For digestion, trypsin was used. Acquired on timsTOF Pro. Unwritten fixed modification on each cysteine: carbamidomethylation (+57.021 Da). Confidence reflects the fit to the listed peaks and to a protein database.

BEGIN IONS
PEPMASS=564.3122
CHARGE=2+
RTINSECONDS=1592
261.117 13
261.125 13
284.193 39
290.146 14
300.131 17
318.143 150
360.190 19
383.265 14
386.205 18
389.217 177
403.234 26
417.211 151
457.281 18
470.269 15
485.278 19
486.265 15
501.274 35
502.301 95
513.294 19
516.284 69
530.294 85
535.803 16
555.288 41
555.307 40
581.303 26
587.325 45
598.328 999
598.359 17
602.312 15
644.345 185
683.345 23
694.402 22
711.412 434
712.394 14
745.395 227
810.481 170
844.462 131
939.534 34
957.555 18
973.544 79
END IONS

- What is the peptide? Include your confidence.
  GPYVIPTQPR (99%)

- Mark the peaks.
  a3+ 290.146
b3-H2O+ 300.131
b3+ 318.143
PYV internal 360.190
a4+ 389.217
b4+ 417.211
y4+ 501.274
a5+ 502.301
b5+ 530.294
y9++ 535.803
p-H2O++ 555.307
y5-NH3+ 581.303
y5+ 598.328
y6+ 711.412
y7+ 810.481
y8+ 973.544

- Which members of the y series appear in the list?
  y4, y5, y6, y7, y8 and y9.

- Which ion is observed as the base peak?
  The ion at m/z 598.328 is y5+, corresponding to the last 5 residues (PTQPR), charge 1+.

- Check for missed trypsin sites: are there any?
  None were missed.